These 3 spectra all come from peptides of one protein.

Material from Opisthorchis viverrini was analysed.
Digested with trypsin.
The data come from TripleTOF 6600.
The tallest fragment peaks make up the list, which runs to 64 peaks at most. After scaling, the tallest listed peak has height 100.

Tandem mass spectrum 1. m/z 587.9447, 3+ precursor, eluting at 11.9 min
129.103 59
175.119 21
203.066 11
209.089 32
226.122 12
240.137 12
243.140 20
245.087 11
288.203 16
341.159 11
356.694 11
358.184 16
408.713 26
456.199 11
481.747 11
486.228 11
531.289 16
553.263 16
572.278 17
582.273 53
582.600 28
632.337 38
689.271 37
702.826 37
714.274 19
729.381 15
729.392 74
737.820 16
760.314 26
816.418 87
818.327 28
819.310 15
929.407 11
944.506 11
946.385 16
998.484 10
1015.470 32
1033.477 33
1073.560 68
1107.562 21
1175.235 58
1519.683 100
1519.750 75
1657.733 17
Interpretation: NKDSEDEKSPTNELR
Confidence: 99%
Other contenders: none
Matched peaks: [(175.119, "y1"), (203.066, "DS internal"), (226.122, "b2-NH3"), (243.140, "b2"), (288.203, "y2"), (408.713, "y7 2+"), (531.289, "y4"), (582.273, "parent-NH3 3+"), (582.600, "parent-NH3 3+ 13C"), (632.337, "y5"), (689.271, "b6"), (702.826, "y12 2+"), (729.392, "y6"), (737.820, "b13 2+"), (816.418, "y7"), (818.327, "b7"), (944.506, "y8"), (1073.560, "y9"), (1519.683, "y13")]

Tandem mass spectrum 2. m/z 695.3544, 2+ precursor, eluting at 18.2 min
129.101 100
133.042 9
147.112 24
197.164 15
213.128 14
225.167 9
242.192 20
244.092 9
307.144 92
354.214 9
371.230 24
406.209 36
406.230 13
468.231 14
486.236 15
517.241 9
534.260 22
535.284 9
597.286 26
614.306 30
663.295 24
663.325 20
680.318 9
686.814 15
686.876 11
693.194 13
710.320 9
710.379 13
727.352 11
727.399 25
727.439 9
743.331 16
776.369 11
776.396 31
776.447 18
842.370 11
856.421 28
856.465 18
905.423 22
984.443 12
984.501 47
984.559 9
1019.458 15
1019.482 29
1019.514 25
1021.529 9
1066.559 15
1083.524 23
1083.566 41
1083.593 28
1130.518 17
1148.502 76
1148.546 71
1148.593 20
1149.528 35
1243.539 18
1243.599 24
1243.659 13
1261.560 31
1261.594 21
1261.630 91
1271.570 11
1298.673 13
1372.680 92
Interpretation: KIENELEQVC[Carbamidomethyl]K
Confidence: 99%
Other contenders: none
Matched peaks: [(129.101, "y1-H2O"), (133.042, "imm C(cam)"), (147.112, "y1"), (225.167, "b2-NH3"), (242.192, "b2"), (244.092, "EN internal"), (307.144, "y2"), (354.214, "b3-NH3"), (371.230, "b3"), (406.209, "y3"), (468.231, "b4-NH3"), (517.241, "y4-NH3"), (534.260, "y4"), (597.286, "b5-NH3"), (614.306, "b5"), (663.325, "y5"), (710.379, "b6-NH3"), (727.399, "b6"), (776.396, "y6"), (856.421, "b7"), (905.423, "y7"), (984.501, "b8"), (1019.482, "y8"), (1066.559, "b9-NH3"), (1083.566, "b9"), (1130.518, "y9-H2O"), (1148.546, "y9"), (1243.599, "b10"), (1261.594, "y10")]

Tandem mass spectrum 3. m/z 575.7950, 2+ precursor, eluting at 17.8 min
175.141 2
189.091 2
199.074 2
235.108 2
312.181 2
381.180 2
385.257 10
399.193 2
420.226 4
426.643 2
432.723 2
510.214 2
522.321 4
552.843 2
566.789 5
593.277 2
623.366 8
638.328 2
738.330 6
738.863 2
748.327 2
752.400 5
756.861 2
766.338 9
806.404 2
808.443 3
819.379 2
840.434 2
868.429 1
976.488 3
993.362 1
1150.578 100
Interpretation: [Gln->pyro-Glu]-QSLSETHPIR
Confidence: 99%
Other contenders: none
Matched peaks: [(199.074, "b2"), (312.181, "y5 2+"), (381.180, "b4-H2O"), (385.257, "y3"), (399.193, "b4"), (420.226, "y7 2+"), (510.214, "b5-H2O"), (522.321, "y4"), (566.789, "parent-H2O 2+"), (623.366, "y5"), (748.327, "b7-H2O"), (752.400, "y6"), (766.338, "b7"), (976.488, "b9")]

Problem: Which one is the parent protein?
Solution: 14-3-3 domain-containing protein (T265_06616, A0A074ZFH9).

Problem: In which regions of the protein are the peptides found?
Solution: NKDSEDEKSPTNELR (203-217), KIENELEQVCK (219-229), QSLSETHPIR (292-301).

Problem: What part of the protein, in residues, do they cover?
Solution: 36 of 466 residues covered (8%).